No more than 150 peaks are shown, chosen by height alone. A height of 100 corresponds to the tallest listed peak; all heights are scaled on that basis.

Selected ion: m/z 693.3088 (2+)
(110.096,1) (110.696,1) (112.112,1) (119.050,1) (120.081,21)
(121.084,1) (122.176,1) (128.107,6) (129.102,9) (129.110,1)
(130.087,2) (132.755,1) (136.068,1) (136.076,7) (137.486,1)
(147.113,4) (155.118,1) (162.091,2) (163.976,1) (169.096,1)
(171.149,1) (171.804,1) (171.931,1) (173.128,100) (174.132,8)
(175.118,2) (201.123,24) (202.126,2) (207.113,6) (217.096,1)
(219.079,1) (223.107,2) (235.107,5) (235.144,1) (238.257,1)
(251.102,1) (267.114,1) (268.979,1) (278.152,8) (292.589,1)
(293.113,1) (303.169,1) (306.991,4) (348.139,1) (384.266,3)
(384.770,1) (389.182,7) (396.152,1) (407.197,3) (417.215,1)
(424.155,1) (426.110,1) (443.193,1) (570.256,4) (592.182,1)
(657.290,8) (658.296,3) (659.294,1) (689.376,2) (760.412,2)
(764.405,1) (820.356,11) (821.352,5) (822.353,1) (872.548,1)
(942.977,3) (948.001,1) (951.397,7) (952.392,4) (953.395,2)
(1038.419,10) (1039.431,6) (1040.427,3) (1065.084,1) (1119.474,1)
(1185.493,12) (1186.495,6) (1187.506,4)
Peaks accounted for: 147.11 = y1, 278.15 = y2, 407.20 = y3, 570.26 = y4, 657.29 = y5, 820.36 = y6, 951.40 = y7, 1038.42 = y8, 1185.49 = y9, 201.12 = b2, 129.10 = y1-H2O, 130.09 = y1-NH3, 389.18 = y3-H2O, 417.22 = b4-H2O, 173.13 = a2, 207.11 = FS-CO internal, 217.10 = FS-H2O internal, 219.08 = SM internal, 223.11 = YS-CO internal, 235.11 = FS internal, 251.10 = YS internal, 293.11 = YE internal, 424.16 = YEM internal, 120.08 = immonium F, 136.08 = immonium Y, 121.08 = immonium F M+1, 174.13 = a2 M+1, 202.13 = b2 M+1, 658.30 = y5 M+1, 659.29 = y5 M+2, 1039.43 = y8 M+1, 1040.43 = y8 M+2, 1186.50 = y9 M+1, 1187.51 = y9 M+2
Interpretation: TVFSMYSYEMK (confidence 99%)
Molecular formula: C63H92N12O19S2
Calculated mass: 1384.6043 Da
Mass error: -0.9 ppm
Bond coverage: 9 of 10
Protein match: Complement C1q tumor necrosis factor-related protein 3 (C1QTNF3, Q9BXJ4)
Residues: 188-198
Organism: Homo sapiens
Order not fixed by the main ion series: T1-V2

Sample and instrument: Sample species: Homo sapiens. Fragmentation | HCD.